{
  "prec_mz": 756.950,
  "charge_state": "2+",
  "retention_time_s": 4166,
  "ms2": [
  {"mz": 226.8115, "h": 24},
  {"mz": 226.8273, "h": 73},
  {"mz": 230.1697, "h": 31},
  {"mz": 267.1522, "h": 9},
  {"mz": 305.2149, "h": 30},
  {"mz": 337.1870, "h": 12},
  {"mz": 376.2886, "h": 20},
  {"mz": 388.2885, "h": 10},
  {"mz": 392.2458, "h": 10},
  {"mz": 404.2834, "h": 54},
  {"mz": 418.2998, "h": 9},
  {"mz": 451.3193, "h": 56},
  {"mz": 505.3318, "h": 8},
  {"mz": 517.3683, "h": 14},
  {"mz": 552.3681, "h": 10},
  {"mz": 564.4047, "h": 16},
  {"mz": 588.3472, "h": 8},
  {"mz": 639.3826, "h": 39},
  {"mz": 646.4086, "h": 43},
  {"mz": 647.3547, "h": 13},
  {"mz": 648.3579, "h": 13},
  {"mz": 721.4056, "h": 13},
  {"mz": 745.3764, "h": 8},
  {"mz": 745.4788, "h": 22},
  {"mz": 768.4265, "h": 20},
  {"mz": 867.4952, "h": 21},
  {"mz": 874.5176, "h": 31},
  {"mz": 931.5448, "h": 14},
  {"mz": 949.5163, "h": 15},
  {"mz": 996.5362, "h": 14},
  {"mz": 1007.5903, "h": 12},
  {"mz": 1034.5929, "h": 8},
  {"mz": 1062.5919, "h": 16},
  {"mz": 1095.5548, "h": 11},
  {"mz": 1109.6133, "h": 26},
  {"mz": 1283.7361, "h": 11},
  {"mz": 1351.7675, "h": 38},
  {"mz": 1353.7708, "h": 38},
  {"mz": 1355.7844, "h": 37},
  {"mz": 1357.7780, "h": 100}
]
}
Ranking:
* [TMTpro]-VLEVQ[Deamidated]GMK[TMTpro]	0.99
Calculated mass: 1511.8878 Da
Bonds covered: 7 of 7
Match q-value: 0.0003
Measured neutral mass: 1511.885 Da
Residues the ladder does not order: none
Ions assigned:
- 451.3193: y1
- 404.2834: b1
- 646.4086: b3
- 639.3826: y3
- 874.5176: b5
- 305.2149: intact tag
- 1109.6133: y7
- 745.4788: b4
- 867.4952: y5
- 768.4265: y4
- 376.2886: a1
- 1062.5919: b7
- 996.5362: y6
- 931.5448: b6
- 517.3683: b2
- 1034.5929: a7

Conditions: Digestion was done with trypsin. Analysis was carried out on Orbitrap Fusion Lumos.